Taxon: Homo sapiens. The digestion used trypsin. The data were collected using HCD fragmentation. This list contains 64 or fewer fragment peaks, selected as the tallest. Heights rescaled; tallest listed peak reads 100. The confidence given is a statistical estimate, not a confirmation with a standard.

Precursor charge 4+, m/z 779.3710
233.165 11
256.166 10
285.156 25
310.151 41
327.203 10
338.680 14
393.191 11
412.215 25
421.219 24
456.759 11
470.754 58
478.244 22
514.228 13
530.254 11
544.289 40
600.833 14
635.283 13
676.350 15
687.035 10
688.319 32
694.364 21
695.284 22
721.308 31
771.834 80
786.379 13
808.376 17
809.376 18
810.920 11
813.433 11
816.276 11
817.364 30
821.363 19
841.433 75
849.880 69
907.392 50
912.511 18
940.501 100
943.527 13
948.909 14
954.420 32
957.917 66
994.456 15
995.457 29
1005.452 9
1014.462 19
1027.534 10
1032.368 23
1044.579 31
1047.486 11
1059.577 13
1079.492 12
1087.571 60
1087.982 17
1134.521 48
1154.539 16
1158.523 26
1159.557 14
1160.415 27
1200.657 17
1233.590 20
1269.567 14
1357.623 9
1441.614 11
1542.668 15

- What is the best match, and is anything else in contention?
  RHAELSFVFLTDGVTGN(+0.98)DSLHESAHSMR
Posterior probability: 99%
Lower-ranked matches: nothing close

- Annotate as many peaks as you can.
  393.191: y3
530.254: y4
688.319: y6
817.364: y7
954.420: y8
1154.539: y10
1269.567: y11
635.283: y11²⁺
1441.614: y13
721.308: y13²⁺
1542.668: y14
771.834: y14²⁺
821.363: y15²⁺
849.880: y16²⁺
907.392: y17²⁺
957.917: y18²⁺
1014.462: y19²⁺
694.364: b6
841.433: b7
421.219: b7²⁺
940.501: b8
470.754: b8²⁺
1087.571: b9
544.289: b9²⁺
1200.657: b10
600.833: b10²⁺
948.909: y18-H2O²⁺
1005.452: y19-H2O²⁺
676.350: b6-H2O
338.680: b6-H2O²⁺
412.215: b7-H2O²⁺
813.433: a7
912.511: a8
1059.577: a9
Looks chimeric with: SIAQYWLGC(+57.02)PAPGH/2 at m/z 778.87, with y3 310.151, y5 478.244, y8 808.376, y9 994.456, b9 1079.492